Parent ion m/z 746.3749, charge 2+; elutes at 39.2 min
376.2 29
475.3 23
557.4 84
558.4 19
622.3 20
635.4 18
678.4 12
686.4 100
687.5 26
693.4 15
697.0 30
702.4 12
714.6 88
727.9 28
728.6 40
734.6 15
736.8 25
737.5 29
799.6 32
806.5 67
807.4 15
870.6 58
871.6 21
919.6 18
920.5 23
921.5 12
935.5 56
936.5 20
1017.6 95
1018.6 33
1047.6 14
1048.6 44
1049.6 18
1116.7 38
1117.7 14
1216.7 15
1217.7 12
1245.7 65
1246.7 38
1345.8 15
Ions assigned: y5 557.4, y6 686.4, y7 799.6, y8 870.6, y9 1017.6, y10 1116.7, y11 1245.7, y12^2+ 697.0, b3 376.2, b4 475.3, b5 622.3, b6 693.4, b7 806.5, b8 935.5, b11 1216.7, b12 1345.8, precursor-H2O^2+ 737.5, y5 isotope 558.4, y6 isotope 687.5, b7 isotope 807.4, y8 isotope 871.6, b8 isotope 936.5, y9 isotope 1018.6, y10 isotope 1117.7, b11 isotope 1217.7, y11 isotope 1246.7
Candidate sequences:
1) VM[+15.9949]EVM[+15.9949]AIEPLAEK (confidence 0.99)
Mods: oxidation on M2 and oxidation on M5 | Chemical formula: C64H110N14O22S2 | Theoretical neutral mass: 1490.7361 Da | Mass error: -0.5 ppm | Intensity explained: 73% | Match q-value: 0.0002 | Neutral mass: 1490.735 Da | Residues the ladder does not order: P9-A11

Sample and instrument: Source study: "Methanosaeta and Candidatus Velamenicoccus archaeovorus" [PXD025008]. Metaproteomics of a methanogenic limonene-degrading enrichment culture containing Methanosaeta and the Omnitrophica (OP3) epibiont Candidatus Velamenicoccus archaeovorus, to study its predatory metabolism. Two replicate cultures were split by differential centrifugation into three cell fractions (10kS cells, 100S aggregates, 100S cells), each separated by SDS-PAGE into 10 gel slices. Sample conditions: run type: fraction series; organism: Methanosaeta and Candidatus Velamenicoccus archaeovorus (enrichment culture); material: cells; medium: methanogenic medium with limonene as carbon source; extract: 10 000 S pellet (10kS cells); fraction: gel slice 02. Cleavage enzyme: trypsin. Spectra were recorded on LTQ Orbitrap Velos using CID fragmentation. Fragment masses are of low resolution, good to about 0.5 m/z.